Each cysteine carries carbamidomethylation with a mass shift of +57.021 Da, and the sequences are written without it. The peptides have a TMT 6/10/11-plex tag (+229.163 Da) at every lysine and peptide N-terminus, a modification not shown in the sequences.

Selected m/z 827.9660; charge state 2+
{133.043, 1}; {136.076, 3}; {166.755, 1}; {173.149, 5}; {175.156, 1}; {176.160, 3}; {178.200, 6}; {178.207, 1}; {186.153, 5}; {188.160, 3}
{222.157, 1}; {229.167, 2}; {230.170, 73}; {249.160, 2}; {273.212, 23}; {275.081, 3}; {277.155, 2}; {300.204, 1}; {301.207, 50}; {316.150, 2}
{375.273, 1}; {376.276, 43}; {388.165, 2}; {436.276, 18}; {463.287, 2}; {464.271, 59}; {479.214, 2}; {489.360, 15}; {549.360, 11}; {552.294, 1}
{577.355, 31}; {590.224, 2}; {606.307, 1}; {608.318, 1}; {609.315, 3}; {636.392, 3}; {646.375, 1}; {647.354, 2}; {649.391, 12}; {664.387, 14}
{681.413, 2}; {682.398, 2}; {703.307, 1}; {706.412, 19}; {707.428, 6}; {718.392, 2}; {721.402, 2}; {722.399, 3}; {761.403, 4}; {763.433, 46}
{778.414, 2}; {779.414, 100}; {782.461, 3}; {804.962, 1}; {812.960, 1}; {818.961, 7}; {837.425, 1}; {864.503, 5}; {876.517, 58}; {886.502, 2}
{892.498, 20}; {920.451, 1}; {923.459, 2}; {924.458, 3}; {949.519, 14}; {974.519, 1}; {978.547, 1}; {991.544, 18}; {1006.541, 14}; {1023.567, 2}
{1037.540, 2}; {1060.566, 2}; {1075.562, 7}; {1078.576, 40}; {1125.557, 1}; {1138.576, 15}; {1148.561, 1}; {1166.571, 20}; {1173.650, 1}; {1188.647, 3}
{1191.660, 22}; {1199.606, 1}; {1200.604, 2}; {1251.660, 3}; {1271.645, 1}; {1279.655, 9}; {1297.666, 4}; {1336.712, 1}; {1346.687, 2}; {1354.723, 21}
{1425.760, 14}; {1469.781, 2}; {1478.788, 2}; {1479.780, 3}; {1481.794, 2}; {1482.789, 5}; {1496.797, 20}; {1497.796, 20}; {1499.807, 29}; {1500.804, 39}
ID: AYLSDLGGCIK
Estimated confidence: high, 99%
Modifications: only the fixed ones
Monoisotopic mass: 1653.9166 Da
Share of listed intensity explained: 77%
Protein match: Aldehyde dehydrogenase 1A1 (Aldh1a1, P24549)
Location: 118-128
Precursor neutral mass: 1653.917 Da
Cleavage: one end was not made by the enzyme
Order taken from the database: none
Peak assignments: imm(C(cam)) at 133.043, imm(Y) at 136.076, intact tag at 230.170, internal YL-CO at 249.160, a(1) at 273.212, internal GGC at 275.081, internal YL at 277.155, b(1) at 301.207, internal LSD at 316.150, y(1) at 376.276, internal LGGC at 388.165, a(2) at 436.276, b(2) at 464.271, internal YLSD at 479.214, y(2) at 489.360, a(3) at 549.360, b(3) at 577.355, a(4) at 636.392, b(4)-H2O at 646.375, y(3) at 649.391, b(4) at 664.387, y(4) at 706.412, b(5)-H2O at 761.403, y(5) at 763.433, b(5) at 779.414, p-H2O++ at 818.961, a(6) at 864.503, y(6) at 876.517, b(6) at 892.498, b(7) at 949.519, y(7)-NH3 at 974.519, a(8) at 978.547, y(7) at 991.544, b(8) at 1006.541, y(8)-H2O at 1060.566, y(8) at 1078.576, a(9) at 1138.576, b(9)-H2O at 1148.561, b(9) at 1166.571, y(9)-H2O at 1173.650, y(9) at 1191.660, a(10) at 1251.660, b(10) at 1279.655, y(10)-H2O at 1336.712, y(10) at 1354.723

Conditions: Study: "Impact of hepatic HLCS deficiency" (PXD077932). Origin (species): Mus musculus. Sample details: run type: fraction series; material: liver; genotype: Hlcs floxed; time: 24 h fasted; tmt mix: eGFP-injected control and iCre-injected Hlcs liver knockout; fraction: 10. The peptides result from digestion with trypsin. How were the spectra acquired? On Orbitrap Fusion Lumos, using HCD.